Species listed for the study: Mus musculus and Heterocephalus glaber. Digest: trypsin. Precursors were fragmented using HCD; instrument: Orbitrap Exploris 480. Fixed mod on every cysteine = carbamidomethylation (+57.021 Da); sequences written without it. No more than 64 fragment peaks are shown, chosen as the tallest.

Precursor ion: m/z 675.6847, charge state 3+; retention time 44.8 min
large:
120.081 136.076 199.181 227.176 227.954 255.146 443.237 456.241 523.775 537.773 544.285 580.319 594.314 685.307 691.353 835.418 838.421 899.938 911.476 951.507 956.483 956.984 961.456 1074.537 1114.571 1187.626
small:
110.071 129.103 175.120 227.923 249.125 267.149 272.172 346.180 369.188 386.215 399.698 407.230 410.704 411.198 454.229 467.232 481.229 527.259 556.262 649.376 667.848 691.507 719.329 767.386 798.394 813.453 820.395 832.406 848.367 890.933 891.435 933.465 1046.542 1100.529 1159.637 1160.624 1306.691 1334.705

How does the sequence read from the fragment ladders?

For precursor m/z 675.6847 and charge 3+: neutral mass 2024.032 Da.

y series from the C-terminal end, starting value H2O + H+ (19.018):
y1 175.120: +156.102 = R
y2 272.172: +97.052 = P
y3 386.215: +114.043 = N
y4 443.237: +57.022 = G
y5 544.285: +101.048 = T
y6 691.353: +147.068 = F
y7 838.421: +147.068 = F
y8 951.507: +113.086 = L/I
y9 1114.571: +163.064 = Y
From the last y ion to the intact peptide (MH+): 910.47 = a stretch of undetermined residues

b series (read from the N-terminus; start 1.007, a proton):
b2 227.176: +226.169 = perhaps L/I + L/I
b(n) 649.376: +422.200 = a stretch of undetermined residues
b(n) 911.476: +262.100 = perhaps D + F, or M + M (order unknown)
b(n) 1074.537: +163.061 = Y
b(n) 1187.626: +113.089 = L/I

Putting the steps together: (226.169 Da)(422.200 Da)(262.100 Da)YLFFTGNPR. This is not a full sequence. L stands for leucine or isoleucine, which have the same mass.

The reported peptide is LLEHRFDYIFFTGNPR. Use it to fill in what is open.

226.169 = LL (calculated 226.168)
422.200 = EHR (calculated 422.203)
262.100 = FD (calculated 262.095)
Whole peptide: calculated 2024.027 Da, measured 2024.032.

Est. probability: 99%
Fragment matches: H immonium 110.071, F immonium 120.081, Y immonium 136.076, y1 175.120, a2 199.181, b2 227.176, FT internal 249.125, y2-NH3 255.146, y2 272.172, y6 2+ 346.180, y3-NH3 369.188, y3 386.215, y7-NH3 2+ 411.198, y4 443.237, b7 2+ 456.241, y5-NH3 527.259, b8 2+ 537.773, y5 544.285, HRFD internal 556.262, b9 2+ 594.314, b5 649.376, b10 2+ 667.848, y6 691.353, y13 2+ 835.418, y7 838.421, y14-H2O 2+ 890.933, y14-H2O 2+ isotope 891.435, y14 2+ 899.938, b7 911.476, y8 951.507, y15 2+ 956.483, y15 2+ isotope 956.984, a8 1046.542, b8 1074.537, y9 1114.571, b9 1187.626